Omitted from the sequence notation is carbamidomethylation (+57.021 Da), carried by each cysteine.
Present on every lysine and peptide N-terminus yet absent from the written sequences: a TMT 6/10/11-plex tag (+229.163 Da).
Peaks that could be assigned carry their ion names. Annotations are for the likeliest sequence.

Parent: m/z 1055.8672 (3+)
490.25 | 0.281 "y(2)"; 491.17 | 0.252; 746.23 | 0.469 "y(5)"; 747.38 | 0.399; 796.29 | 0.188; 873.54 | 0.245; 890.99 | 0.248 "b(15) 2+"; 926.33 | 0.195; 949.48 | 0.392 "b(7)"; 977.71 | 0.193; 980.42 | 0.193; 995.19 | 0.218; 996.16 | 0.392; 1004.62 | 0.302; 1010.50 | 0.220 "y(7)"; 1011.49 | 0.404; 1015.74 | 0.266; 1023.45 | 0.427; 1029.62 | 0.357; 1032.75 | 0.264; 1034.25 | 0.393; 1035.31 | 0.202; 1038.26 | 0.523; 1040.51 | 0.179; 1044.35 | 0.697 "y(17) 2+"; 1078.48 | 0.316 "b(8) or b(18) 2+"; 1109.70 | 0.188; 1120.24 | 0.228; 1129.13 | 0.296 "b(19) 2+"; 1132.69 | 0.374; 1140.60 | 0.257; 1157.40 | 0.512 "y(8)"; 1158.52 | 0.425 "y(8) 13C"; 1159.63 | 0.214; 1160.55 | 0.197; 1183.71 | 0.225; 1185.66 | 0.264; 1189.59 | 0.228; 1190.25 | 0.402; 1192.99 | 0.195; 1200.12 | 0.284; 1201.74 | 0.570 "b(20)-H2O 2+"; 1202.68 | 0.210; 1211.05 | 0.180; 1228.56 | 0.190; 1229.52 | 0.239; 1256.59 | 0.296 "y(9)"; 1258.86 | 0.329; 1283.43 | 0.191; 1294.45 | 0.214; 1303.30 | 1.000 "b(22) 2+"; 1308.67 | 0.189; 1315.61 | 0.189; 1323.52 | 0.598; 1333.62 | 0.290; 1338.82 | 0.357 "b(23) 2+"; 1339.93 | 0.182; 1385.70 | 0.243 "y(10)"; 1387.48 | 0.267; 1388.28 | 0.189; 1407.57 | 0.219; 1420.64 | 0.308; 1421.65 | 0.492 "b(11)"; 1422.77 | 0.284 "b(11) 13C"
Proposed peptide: GTYEVGLEDN(+0.98)IGSNTEVFTYNAANK
How sure: 0.60
Competing matches: GTYEVGLEDNIGSN(+0.98)TEVFTYNAANK, probability 0.20
The site of the modification is ambiguous.

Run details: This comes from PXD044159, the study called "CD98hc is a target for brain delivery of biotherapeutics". In terms of species, the sample is from Homo sapiens. The peptides result from digestion with trypsin. Run on Orbitrap Fusion, fragmented with CID. The fragment scans are low resolution (about ±0.5 m/z).